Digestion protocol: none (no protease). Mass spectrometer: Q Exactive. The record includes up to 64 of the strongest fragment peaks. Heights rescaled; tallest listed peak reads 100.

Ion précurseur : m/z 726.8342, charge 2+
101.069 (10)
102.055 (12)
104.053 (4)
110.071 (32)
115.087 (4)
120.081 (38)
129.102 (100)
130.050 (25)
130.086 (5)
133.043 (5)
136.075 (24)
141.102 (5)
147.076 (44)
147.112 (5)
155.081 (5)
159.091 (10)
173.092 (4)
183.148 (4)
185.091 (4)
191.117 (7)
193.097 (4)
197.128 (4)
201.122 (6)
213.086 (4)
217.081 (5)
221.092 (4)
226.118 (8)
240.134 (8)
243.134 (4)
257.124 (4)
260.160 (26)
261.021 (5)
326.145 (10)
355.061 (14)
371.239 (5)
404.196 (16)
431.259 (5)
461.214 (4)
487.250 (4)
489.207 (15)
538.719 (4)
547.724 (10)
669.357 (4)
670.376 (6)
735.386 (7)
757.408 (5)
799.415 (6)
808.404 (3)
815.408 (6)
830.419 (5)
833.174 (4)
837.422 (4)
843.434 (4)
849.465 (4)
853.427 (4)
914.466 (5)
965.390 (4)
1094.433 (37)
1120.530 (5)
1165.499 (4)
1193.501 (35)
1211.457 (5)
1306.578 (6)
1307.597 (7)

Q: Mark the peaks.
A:
y(1) 147.08
b(9) 1094.43
b(10) 1193.50
Imm-H 110.07
y(2) 260.16
y(1)-NH3 130.05
Imm-Y 136.08
b(4) 489.21
Imm-E 102.06
Imm-Q 101.07
b(9)(2+) 547.72
b(3) 326.15
b(11) 1306.58
internal-SE 217.08
b(9)-H2O(2+) 538.72
b(8) 965.39
y(2)-NH3 243.13
a(4) 461.21

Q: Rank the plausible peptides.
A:
  TSHYPYSEEVLQ (99%)

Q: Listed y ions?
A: y1 and y2.

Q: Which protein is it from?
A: Beta-glucuronidase (Gusb, P12265), residues 379 to 390.